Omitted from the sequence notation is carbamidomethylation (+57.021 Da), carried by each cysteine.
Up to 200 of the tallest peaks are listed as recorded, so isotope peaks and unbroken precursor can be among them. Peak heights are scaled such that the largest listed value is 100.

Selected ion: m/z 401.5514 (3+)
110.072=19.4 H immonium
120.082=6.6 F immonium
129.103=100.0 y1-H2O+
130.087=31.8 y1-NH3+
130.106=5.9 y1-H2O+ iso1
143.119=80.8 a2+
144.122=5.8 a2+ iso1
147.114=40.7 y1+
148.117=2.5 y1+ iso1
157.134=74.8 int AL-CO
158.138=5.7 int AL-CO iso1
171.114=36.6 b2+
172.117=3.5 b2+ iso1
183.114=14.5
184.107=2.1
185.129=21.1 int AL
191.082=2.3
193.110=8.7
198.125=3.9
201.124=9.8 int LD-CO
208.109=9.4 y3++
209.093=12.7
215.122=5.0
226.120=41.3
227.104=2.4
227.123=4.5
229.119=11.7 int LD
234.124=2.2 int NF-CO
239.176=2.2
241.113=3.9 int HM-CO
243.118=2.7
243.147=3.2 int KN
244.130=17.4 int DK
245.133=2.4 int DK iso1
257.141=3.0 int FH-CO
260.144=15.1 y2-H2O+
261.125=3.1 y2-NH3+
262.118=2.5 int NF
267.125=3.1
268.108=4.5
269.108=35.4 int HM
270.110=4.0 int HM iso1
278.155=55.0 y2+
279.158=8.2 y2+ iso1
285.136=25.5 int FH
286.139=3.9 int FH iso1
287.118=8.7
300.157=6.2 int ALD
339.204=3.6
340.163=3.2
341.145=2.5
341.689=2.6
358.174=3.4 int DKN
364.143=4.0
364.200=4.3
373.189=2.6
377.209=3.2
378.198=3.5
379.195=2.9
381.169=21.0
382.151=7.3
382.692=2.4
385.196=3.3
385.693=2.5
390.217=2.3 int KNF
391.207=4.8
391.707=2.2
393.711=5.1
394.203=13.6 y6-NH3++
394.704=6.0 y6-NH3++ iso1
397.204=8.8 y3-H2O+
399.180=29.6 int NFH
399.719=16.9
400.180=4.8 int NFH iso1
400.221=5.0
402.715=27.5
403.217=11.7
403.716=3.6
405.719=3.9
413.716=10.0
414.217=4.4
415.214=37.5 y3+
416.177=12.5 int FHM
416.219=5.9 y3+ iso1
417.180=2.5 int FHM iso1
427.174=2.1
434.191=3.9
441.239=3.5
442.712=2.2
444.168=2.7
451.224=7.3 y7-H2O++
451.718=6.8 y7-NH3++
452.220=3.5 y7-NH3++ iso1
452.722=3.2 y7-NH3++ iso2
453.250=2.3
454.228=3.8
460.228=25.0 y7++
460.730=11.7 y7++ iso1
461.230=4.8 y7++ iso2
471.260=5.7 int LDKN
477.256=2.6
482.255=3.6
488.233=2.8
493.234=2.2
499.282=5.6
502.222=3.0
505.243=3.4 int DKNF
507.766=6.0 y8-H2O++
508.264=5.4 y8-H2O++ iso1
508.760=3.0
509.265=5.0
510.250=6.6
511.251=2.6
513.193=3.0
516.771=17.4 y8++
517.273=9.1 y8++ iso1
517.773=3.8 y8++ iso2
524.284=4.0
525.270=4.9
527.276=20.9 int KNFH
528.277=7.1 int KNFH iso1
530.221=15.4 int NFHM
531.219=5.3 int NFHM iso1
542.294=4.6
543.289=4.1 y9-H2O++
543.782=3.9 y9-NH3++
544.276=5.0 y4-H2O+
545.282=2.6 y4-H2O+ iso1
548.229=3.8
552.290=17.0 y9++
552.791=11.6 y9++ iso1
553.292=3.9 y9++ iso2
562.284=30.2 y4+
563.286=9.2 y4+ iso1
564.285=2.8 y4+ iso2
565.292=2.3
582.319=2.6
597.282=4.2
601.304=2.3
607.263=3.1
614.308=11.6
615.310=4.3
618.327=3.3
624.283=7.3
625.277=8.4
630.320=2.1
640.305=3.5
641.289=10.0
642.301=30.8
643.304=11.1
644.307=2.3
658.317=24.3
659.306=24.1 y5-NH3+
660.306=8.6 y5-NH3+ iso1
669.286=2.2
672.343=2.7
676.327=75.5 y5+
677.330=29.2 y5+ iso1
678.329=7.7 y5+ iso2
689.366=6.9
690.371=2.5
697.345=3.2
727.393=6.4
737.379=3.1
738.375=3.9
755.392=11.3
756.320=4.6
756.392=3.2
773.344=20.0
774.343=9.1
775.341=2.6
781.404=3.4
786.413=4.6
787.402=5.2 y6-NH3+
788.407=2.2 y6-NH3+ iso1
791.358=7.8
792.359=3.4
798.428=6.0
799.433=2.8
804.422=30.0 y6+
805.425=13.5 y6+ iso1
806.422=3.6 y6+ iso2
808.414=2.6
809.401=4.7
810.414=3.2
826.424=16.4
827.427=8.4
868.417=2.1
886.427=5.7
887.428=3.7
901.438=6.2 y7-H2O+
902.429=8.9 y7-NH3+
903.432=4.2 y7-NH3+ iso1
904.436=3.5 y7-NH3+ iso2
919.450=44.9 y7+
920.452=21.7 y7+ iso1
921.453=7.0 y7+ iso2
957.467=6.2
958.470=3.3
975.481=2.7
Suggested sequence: VALDKNFHMK
Est. probability: 99%
Elemental formula: C54H87N15O14S
Matched intensity: 67%
Bonds covered: 9 of 9
Protein: Zyxin (ZYX, Q15942)
Taxon: Homo sapiens
Stretches of unproven order: none

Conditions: The specimen is from Homo sapiens. Fragmented by HCD.